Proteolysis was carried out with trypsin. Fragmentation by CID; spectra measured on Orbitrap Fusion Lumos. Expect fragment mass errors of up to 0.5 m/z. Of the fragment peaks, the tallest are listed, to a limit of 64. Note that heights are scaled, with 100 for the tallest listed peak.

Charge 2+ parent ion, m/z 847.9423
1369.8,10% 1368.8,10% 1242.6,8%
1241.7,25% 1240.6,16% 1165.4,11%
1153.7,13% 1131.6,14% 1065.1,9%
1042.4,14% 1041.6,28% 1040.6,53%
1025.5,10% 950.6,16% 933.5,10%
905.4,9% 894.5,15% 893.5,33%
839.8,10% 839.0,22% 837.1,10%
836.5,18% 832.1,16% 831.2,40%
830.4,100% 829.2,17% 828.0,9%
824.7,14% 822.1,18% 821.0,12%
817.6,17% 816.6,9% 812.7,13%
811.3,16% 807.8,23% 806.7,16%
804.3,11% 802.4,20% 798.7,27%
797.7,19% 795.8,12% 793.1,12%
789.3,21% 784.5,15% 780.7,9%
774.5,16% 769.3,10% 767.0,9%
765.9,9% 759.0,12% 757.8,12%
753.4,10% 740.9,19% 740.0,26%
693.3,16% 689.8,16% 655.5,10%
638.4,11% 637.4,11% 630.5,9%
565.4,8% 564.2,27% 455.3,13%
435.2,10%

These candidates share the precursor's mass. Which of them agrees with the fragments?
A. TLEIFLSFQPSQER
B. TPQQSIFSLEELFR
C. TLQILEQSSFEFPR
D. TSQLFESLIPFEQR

B; TPQQSIFSLEELFR. Matched b and y ions by option: 3 for A, 14 for B, 4 for C and 4 for D.

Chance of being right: 0.99
Ion assignments: y3 435.2, b4 455.3, y4 564.2, y4 isotope 565.4, b6-H2O 637.4, b6 655.5, y5 693.3, y13 2+ 797.7, b7 802.4, parent-H2O 2+ 839.0, y7 893.5, y7 isotope 894.5, y8 1040.6, y8 isotope 1041.6, b10 1131.6, y9 1153.7, y10 1240.6, y11 1368.8, y11 isotope 1369.8